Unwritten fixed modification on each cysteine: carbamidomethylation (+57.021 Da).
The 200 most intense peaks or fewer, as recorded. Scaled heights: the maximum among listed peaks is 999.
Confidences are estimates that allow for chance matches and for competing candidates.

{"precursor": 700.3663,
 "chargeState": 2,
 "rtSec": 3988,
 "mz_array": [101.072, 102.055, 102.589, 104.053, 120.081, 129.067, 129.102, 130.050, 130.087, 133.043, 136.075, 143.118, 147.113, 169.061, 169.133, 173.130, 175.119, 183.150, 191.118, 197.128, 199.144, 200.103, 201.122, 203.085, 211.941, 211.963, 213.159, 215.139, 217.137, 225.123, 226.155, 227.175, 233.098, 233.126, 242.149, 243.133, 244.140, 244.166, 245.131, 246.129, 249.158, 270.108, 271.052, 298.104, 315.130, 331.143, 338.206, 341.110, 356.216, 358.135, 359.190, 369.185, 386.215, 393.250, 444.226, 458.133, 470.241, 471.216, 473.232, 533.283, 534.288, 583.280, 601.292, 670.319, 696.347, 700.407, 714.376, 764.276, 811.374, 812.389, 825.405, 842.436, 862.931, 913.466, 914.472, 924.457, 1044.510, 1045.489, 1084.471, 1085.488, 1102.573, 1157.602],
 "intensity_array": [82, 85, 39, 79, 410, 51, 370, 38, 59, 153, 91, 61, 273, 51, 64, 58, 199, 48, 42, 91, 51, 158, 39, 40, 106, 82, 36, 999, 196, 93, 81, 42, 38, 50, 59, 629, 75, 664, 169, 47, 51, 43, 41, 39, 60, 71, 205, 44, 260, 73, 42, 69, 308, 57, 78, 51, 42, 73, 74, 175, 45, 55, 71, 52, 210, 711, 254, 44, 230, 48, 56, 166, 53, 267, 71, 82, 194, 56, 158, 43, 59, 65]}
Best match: EILMAQIQNDPK
Confidence in the match: secure
Elemental formula: C60H102N16O20S; Calculated monoisotopic mass: 1398.7177 Da; Precursor mass error: +0.2 ppm; Intensity explained: 57%; Observed mass: 1398.718 Da; Order taken from the database: E1-I2
Peak annotations:
101.072 imm. Q
102.055 a1
104.053 imm. M
129.102 y1-H2O
130.087 y1-NH3
147.113 y1
200.103 AQ internal
203.085 MA internal
215.139 a2
217.137 LM-CO internal
225.123 b2-H2O
226.155 y2-H2O
227.175 IL internal
242.149 QI internal
243.133 b2
244.166 y2
245.131 LM internal
331.143 MAQ internal
338.206 b3-H2O
356.216 b3
358.135 QND internal
359.190 y3
444.226 LMAQ internal
471.216 IQND internal
473.232 y4
583.280 y5-H2O
601.292 y5
714.376 y6
825.405 y7-NH3
842.436 y7
913.466 y8
914.472 y8 iso1
1044.510 y9
1157.602 y10

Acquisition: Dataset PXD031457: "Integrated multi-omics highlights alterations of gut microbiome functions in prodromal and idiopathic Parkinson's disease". Experimental condition: organism: human gut metagenome; material: feces. The digestion used trypsin. The experiment used Q Exactive HF as its mass spectrometer.